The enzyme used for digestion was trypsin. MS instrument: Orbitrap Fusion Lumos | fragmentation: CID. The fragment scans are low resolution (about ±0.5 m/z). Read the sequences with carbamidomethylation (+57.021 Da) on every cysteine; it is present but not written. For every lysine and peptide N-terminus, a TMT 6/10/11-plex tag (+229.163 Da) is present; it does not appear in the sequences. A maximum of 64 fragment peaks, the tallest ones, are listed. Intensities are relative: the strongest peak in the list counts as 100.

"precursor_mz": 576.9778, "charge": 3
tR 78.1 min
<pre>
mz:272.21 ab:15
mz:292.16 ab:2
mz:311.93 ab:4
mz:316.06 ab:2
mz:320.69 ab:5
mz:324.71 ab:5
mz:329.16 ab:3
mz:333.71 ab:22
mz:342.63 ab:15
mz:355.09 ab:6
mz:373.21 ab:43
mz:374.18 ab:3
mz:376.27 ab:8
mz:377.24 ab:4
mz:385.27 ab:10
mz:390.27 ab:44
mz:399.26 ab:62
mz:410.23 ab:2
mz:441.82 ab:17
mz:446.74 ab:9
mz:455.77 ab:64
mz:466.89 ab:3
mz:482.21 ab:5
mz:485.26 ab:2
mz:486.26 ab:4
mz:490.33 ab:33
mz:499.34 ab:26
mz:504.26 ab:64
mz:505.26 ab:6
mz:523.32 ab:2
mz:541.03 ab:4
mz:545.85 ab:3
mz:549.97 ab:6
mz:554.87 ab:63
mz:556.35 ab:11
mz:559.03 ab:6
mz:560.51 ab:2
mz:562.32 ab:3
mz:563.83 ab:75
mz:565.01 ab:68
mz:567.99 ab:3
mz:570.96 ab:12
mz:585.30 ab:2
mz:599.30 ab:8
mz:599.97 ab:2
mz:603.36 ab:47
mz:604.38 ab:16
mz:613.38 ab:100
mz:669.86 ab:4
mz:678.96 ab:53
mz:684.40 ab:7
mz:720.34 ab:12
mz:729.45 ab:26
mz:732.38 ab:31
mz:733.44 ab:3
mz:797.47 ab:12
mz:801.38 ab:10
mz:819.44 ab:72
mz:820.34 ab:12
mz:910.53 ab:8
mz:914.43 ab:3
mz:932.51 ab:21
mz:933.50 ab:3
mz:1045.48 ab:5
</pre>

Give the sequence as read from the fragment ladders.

Precursor m/z 576.9778 at 3+ works out to 1727.912 Da neutral mass.

y series, C-terminal end first, starting from the mass of water plus a proton (19.018):
y2 272.21: +253.19 = a gap consistent with P + R
y3 373.21: +101.00 = T
y4 504.26: +131.05 = M
y5 603.36: +99.10 = V
y6 732.38: +129.02 = E
y7 819.44: +87.06 = S
y8 932.51: +113.07 = L/I
How far from the last y ion to MH+? 796.41 = an unassigned stretch

b series, read from the N-terminus, starting from a proton (1.007):
b2 482.21: +481.20 = a gap consistent with D + H, after taking off the terminal +229.16
b4 684.40: +202.19 = a gap consistent with A + M, or D + S, or T + T
b5 797.47: +113.07 = L/I
b6 910.53: +113.06 = L/I

What the steps support is [gap 481.20][gap 202.19]LLSEVMT[gap 253.19]; they leave the rest open. L stands for leucine or isoleucine, which have the same mass.

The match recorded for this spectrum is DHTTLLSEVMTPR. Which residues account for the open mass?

481.20 = (tmt)-DH (calculated 481.249)
202.19 = TT (calculated 202.095)
253.19 = PR (calculated 253.154)
Peptide mass: 1727.908 Da (calculated).

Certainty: 99%
Explained peaks:
- y2, 272.21
- y3, 373.21
- y4, 504.26
- y5, 603.36
- y6, 732.38
- y7, 819.44
- y7^2, 410.23
- y8, 932.51
- y8^2, 466.89
- y9^2, 523.32
- b2, 482.21
- b3^2, 292.16
- b4, 684.40
- b4^2, 342.63
- b5, 797.47
- b5^2, 399.26
- b6, 910.53
- b6^2, 455.77
- b7^2, 499.34
- b8^2, 563.83
- b9^2, 613.38
- b10^2, 678.96
- b11^2, 729.45
- y4-H2O, 486.26
- y5-H2O, 585.30
- y7-H2O, 801.38
- b6-H2O^2, 446.74
- b7-H2O^2, 490.33
- b8-H2O^2, 554.87
- b11-H2O^2, 720.34
- prec-H2O^3, 570.96
- y3 iso1, 374.18
- y4 iso1, 505.26
- y5 iso1, 604.38
- y6 iso1, 733.44
- y7 iso1, 820.34
- y8 iso1, 933.50